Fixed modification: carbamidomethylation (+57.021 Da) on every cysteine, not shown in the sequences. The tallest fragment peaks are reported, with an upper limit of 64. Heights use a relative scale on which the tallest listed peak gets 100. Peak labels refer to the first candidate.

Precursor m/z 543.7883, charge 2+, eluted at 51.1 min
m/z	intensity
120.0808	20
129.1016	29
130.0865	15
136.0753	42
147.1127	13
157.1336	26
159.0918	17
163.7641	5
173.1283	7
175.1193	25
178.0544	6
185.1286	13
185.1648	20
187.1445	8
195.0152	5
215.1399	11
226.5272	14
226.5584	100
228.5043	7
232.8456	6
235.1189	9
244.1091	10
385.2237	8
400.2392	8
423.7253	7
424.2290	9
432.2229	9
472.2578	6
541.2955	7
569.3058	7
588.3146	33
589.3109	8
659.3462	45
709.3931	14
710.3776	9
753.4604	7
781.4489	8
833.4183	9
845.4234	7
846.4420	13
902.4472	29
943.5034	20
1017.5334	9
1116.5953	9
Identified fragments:
| m/z | ion |
|---|---|
| 175.1193 | y1 +R |
| 432.2229 | y4 +AAD |
| 588.3146 | y6 +GV |
| 659.3462 | y7 +A |
| 845.4234 | y8 +W |
| 902.4472 | y9 +G |
| 185.1286 | b2 +AL |
| 157.1336 | a2 |
| 159.0918 | immonium W |
Top hit: ALGWAGVAADR
Confidence in the match: 99%
PTMs: none
Calculated mass: 1085.5618 Da
Precursor mass error: +0.2 ppm
Intensity explained: 30%
Bond coverage: 6 of 10
Measured neutral mass: 1085.562 Da
Residues whose order the peaks leave open: A1-L2, G6-V7, A8-D10

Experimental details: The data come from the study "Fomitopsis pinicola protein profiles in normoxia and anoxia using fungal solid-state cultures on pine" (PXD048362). Sampled organism(s): Fomitopsis pinicola. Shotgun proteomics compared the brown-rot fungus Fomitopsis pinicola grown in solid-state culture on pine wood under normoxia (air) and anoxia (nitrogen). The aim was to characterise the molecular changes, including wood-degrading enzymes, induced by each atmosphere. Digest: trypsin. Spectra were acquired on Orbitrap Exploris 480.